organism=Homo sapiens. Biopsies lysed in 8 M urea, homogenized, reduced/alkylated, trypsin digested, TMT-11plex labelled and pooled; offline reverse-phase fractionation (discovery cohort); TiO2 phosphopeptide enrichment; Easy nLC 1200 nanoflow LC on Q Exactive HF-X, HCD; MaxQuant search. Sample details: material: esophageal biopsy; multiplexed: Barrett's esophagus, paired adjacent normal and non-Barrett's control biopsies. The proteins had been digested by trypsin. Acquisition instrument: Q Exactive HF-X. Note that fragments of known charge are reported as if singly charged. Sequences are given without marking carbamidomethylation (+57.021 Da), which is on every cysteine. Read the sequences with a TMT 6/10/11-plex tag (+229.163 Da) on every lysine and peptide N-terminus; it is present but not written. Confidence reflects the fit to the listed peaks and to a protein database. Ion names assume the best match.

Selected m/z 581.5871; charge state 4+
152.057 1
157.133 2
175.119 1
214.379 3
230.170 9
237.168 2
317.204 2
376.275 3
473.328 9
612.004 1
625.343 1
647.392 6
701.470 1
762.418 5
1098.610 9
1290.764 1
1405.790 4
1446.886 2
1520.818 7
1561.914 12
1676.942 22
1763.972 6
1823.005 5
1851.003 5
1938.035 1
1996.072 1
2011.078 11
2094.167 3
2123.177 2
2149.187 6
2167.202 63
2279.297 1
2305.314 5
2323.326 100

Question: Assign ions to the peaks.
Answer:
y1: 376.275
y2: 473.328
y2++: 237.168
y4: 647.392
y5: 762.418
b2: 701.470
b7: 1446.886
b8: 1561.914
b9: 1676.942
b10: 1763.972
b11: 1851.003
a11: 1823.005
prec: 2323.326
tag ion: 230.170

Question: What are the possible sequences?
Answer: NKTGKTEDDSSPK
Chance of being right: 99%

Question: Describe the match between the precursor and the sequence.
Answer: Against the calculated m/z of 581.5873, the error is -0.4 ppm.

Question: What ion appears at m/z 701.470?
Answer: m/z 701.470 is b2: the first 2 residues (NK), charge 1+.

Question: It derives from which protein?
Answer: Monocarboxylate transporter 2 (SLC16A7, O60669), residues 209 to 221.